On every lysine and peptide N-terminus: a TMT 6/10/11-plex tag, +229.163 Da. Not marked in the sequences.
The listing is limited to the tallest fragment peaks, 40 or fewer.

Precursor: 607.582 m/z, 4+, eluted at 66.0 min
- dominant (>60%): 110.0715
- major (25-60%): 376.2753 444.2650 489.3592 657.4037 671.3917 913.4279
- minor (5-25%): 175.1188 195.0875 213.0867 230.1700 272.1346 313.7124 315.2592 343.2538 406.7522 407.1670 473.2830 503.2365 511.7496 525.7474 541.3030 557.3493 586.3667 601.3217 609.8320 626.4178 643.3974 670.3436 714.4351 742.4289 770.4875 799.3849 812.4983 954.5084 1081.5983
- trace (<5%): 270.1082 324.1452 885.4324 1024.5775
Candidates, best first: {"VDINAPDVGVHGPDWHLK": "99%"}
Mods: only the fixed ones
Molecular formula: C105[13C]8H173N27[15N]2O30
Theoretical neutral mass: 2426.3112 Da
Bonds covered: 12 of 17
Protein: AHNAK nucleoprotein (AHNAK, A0A3Q2HJF2)
Residues: 1492-1509
Species: Equus caballus
Observed mass: 2426.299 Da
Order taken from the database: V1-D2, P6-D7, V8-V10, P13-D14
Labelled peaks:
immonium H	110.0715
internal-HG	195.0875
internal-PD	213.0867
whole tag	230.1700
internal-GPD	270.1082
y3^2	313.7124
internal-WH	324.1452
y1	376.2753
y4^2	406.7522
internal-HGPD	407.1670
b2	444.2650
y2	489.3592
y7^2	541.3030
b3	557.3493
y8-NH3^2	601.3217
y8^2	609.8320
y3	626.4178
a4	643.3974
b4	671.3917
a5	714.4351
b5	742.4289
y4	812.4983
b7	954.5084
y6	1024.5775
y7	1081.5983

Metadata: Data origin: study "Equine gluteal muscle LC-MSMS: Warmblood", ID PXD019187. The origin of the sample is Equus caballus. Snap-frozen gluteal muscle in RIPA buffer; FASP trypsin digest; C18 desalting; TMT10 labelling, pooled; OFFGEL fractionation into 12 fractions; EASY-nLC 1200 C18 nano-LC; Q Exactive HF-X, top 20 HCD. Experimental condition: strain: Warmblood; material: gluteus medius muscle; mixed groups: myofibrillar myopathy and control horses in one TMT10 set; extract: RIPA buffer protein extract, tryptic peptides. The proteins underwent trypsin digestion.